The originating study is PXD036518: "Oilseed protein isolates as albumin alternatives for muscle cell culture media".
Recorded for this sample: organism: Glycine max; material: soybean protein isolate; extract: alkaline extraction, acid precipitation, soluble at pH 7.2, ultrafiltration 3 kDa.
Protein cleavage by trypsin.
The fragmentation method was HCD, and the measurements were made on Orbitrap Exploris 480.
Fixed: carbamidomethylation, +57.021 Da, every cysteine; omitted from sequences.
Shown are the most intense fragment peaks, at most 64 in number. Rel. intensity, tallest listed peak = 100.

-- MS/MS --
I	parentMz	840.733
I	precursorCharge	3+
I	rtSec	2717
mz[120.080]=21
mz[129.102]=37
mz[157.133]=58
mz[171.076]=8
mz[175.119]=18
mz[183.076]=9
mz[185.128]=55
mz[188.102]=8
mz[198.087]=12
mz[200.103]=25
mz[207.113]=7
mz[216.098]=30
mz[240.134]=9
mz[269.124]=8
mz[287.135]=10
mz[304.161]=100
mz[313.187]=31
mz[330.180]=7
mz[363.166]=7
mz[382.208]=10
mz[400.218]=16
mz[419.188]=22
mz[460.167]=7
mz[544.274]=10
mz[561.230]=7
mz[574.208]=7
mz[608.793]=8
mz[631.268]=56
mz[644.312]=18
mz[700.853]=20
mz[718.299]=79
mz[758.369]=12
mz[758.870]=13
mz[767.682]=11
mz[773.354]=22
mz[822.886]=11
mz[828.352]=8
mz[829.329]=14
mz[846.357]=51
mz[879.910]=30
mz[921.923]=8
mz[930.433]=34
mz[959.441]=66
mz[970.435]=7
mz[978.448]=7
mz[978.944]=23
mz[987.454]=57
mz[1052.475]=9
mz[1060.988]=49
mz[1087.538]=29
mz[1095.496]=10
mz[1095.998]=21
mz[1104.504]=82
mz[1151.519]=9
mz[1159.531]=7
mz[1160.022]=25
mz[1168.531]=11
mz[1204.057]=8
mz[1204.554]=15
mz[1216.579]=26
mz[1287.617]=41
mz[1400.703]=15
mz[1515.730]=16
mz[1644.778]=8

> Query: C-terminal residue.
Arginine, i.e. R.

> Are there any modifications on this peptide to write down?
Negative.

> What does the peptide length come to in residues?
It has 22 residues.

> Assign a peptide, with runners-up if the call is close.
{"LAQSFNTNEDIAEKLQSPDDER": "99%"}

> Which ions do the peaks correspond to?
304.161 y2 | 1104.504 y19++ | 718.299 y6 | 959.441 y8 | 157.133 a2 | 987.454 y17++ | 631.268 y5 | 185.128 b2 | 846.357 y7 | 1060.988 y18++ | 1287.617 y11 | 930.433 y16++ | 313.187 b3 | 879.910 y15++ | 216.098 int QS | 1087.538 y9 | 1216.579 y10 | 200.103 int AQ | 1160.022 y20-NH3++ | 978.944 y17-NH3++ | 419.188 y3 | 120.080 immonium F | 1095.998 y19-NH3++ | 700.853 y12++ | 644.312 y11++ | 175.119 y1 | 1515.730 y13 | 400.218 b4 | 1400.703 y12 | 1204.554 y21++ M+1 | 829.329 y7-NH3 | 758.870 y13++ M+1 | 198.087 int QS-H2O | 758.369 y13++ | 822.886 y14++ | 1168.531 y20++ | 287.135 y2-NH3 | 1095.496 y19-H2O++ | 544.274 y9++ | 382.208 b4-H2O | 1052.475 y18-NH3++ | 1644.778 y14 | 921.923 y16-NH3++ | 188.102 int QS-CO | 828.352 y7-H2O | 1204.057 y21++ | 608.793 y10++ | 363.166 int QSF | 1159.531 y20-H2O++ | 460.167 int TNED | 978.448 y17-H2O++